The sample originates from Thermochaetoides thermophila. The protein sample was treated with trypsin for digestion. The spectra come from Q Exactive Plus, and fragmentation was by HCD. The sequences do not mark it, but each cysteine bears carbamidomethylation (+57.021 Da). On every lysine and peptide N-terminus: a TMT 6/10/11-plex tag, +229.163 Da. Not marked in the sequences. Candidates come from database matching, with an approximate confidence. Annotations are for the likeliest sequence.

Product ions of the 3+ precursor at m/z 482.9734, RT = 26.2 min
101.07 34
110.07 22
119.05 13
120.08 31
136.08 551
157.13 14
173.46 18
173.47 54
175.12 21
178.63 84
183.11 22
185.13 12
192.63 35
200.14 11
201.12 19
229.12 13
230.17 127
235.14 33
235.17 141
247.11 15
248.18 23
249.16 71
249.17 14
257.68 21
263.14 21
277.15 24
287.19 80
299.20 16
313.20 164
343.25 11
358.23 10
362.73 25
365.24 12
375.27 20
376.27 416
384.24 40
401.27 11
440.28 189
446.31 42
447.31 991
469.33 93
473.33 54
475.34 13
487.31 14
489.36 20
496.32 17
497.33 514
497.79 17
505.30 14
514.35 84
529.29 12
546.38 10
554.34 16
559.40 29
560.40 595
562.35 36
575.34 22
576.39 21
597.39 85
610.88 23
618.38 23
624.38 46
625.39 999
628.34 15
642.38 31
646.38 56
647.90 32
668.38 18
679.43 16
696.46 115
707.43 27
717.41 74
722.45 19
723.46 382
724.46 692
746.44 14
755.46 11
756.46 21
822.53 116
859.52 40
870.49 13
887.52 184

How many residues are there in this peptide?
The peptide is 9 residues long.

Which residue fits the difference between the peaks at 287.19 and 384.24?
The peaks are 97.05 apart, matching proline (P) with residue mass 97.05.

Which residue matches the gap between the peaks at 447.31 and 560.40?
Observed 113.09, residue mass 113.08, matched to leucine or isoleucine (L/I).

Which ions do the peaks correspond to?
m/z 101.07: imm. Q
m/z 136.08: imm. Y
m/z 157.13: internal-LA-CO
m/z 185.13: internal-LA
m/z 230.17: tag ion
m/z 235.14: internal-VY-CO
m/z 249.16: internal-YL-CO
m/z 263.14: internal-VY
m/z 277.15: internal-YL
m/z 287.19: b1
m/z 376.27: y1
m/z 384.24: b2
m/z 447.31: y2
m/z 469.33: a3
m/z 497.33: b3
m/z 560.40: y3
m/z 597.39: a4
m/z 625.39: b4
m/z 696.46: a5
m/z 707.43: b5-NH3
m/z 723.46: y4
m/z 724.46: b5
m/z 822.53: y5
m/z 859.52: a6
m/z 870.49: b6-NH3
m/z 887.52: b6

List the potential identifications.
GPIQVYLAK
Confidence: very high, 99%

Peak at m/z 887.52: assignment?
m/z: 887.52 | Ion: b6 | Description: the first 6 residues (GPIQVY), charge 1+

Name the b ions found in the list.
b1, b2, b3, b4, b5 and b6.